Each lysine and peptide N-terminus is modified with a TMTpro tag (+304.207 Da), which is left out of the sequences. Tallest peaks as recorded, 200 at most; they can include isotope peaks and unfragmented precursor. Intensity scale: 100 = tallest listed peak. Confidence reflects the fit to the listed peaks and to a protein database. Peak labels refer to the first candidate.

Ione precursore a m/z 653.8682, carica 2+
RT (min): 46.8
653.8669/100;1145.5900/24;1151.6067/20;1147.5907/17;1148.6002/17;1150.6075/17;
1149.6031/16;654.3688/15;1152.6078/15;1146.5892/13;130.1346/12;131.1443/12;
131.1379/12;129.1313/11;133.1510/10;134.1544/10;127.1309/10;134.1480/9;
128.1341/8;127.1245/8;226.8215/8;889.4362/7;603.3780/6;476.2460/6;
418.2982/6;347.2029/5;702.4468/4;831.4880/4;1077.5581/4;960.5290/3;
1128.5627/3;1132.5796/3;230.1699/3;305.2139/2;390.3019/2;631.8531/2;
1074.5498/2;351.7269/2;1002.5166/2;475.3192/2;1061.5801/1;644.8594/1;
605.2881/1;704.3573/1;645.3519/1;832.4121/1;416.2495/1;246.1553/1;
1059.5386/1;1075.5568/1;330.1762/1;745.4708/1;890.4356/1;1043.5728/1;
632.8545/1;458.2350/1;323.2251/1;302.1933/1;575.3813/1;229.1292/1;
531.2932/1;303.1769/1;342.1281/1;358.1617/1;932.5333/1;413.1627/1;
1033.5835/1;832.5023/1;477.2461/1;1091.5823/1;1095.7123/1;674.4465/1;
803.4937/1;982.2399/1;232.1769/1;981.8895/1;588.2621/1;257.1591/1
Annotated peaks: 246.1553 -> y2, 347.2029 -> y3, 476.2460 -> y4, 605.2881 -> y5, 704.3573 -> y6, 832.4121 -> y7, 889.4362 -> y8, 418.2982 -> b1, 475.3192 -> b2, 603.3780 -> b3, 702.4468 -> b4, 831.4880 -> b5, 960.5290 -> b6, 1061.5801 -> b7, 229.1292 -> y2-NH3, 330.1762 -> y3-NH3, 458.2350 -> y4-H2O, 588.2621 -> y5-NH3, 1043.5728 -> b7-H2O, 390.3019 -> a1, 575.3813 -> a3, 674.4465 -> a4, 803.4937 -> a5, 932.5333 -> a6, 1033.5835 -> a7, 644.8594 -> precursor-H2O(2+), 645.3519 -> precursor-NH3(2+), 653.8669 -> precursor(2+), 358.1617 -> int(VEE), 305.2139 -> cleaved tag, 127.1245 -> reporter, 127.1309 -> reporter, 128.1341 -> reporter, 129.1313 -> reporter, 130.1346 -> reporter, 131.1379 -> reporter, 131.1443 -> reporter, 133.1510 -> reporter, 134.1480 -> reporter, 134.1544 -> reporter, 477.2461 -> y4 M+1, 654.3688 -> precursor(2+) M+1, 890.4356 -> y8 M+1
Interpretation: LGQVEETAR (0.99)
Modifications: only the fixed ones | Formula: C49[13C]7H96N14[15N]2O19 | Monoisotopic mass: 1305.7213 Da | Precursor mass error: +0.4 ppm | Species: Bdellovibrio bacteriovorus

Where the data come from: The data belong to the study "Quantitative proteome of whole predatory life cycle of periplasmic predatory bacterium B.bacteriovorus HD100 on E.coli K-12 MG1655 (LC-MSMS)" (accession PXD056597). Sample: Bdellovibrio bacteriovorus HD100. Sample details: strain: HD100 and K-12 MG1655; material: cell pellet; genotype: wild type; medium: Ca/HEPES buffer. Protease for the digest: trypsin. These spectra were measured on Orbitrap Fusion Lumos.